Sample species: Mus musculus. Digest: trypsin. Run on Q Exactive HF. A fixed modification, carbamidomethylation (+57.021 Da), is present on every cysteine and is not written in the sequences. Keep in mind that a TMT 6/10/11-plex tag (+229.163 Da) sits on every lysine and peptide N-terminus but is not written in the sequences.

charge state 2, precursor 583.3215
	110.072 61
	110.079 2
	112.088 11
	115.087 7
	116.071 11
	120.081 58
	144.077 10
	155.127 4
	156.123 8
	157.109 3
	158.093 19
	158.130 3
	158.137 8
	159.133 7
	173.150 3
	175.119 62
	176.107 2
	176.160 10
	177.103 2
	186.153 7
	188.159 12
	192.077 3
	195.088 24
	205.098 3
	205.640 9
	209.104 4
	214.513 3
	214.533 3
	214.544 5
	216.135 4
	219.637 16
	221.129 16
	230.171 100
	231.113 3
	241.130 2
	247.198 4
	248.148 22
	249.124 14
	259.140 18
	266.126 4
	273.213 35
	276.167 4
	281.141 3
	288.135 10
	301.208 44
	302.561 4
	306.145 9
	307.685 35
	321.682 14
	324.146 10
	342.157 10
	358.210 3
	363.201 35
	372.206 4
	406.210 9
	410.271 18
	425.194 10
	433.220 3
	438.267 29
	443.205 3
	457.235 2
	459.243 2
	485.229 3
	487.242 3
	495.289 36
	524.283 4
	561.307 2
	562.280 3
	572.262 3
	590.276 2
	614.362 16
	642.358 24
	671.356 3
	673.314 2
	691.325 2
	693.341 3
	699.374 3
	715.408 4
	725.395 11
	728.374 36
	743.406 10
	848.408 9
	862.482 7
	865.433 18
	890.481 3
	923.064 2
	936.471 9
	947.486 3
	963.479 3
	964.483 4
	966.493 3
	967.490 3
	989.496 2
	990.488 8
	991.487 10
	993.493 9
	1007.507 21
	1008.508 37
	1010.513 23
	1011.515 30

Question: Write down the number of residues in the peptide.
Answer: Length: 8 residues.

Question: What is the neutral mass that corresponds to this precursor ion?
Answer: In daltons, 1164.628, from (m/z − 1.00728) × 2.

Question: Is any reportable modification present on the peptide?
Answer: Nope.

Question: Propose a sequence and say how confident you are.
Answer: AHGFTFTR, 0.99

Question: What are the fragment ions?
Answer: 110.072 = immonium H, 112.088 = immonium R-NH3, 120.081 = immonium F, 157.109 = y1-H2O, 158.093 = y1-NH3, 175.119 = y1, 177.103 = internal-GF-CO, 195.088 = internal-HG, 205.098 = internal-GF, 221.129 = internal-FT-CO, 230.171 = cleaved tag, 231.113 = internal-FT-H2O, 249.124 = internal-FT, 259.140 = y2-NH3, 273.213 = a1, 276.167 = y2, 288.135 = internal-GFT-H2O, 301.208 = b1, 306.145 = internal-GFT, 321.682 = b4^2, 342.157 = internal-HGF, 363.201 = b5-H2O^2, 372.206 = b5^2, 406.210 = y3-NH3, 410.271 = a2, 433.220 = y7^2, 438.267 = b2, 443.205 = internal-HGFT, 495.289 = b3, 524.283 = y4, 614.362 = a4, 642.358 = b4, 671.356 = y5, 715.408 = a5, 725.395 = b5-H2O, 728.374 = y6, 743.406 = b5, 848.408 = y7-NH3, 862.482 = a6, 865.433 = y7, 890.481 = b6

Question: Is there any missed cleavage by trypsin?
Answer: Missed sites: 0.

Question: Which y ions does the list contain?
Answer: y1, y2, y4, y5, y6 and y7.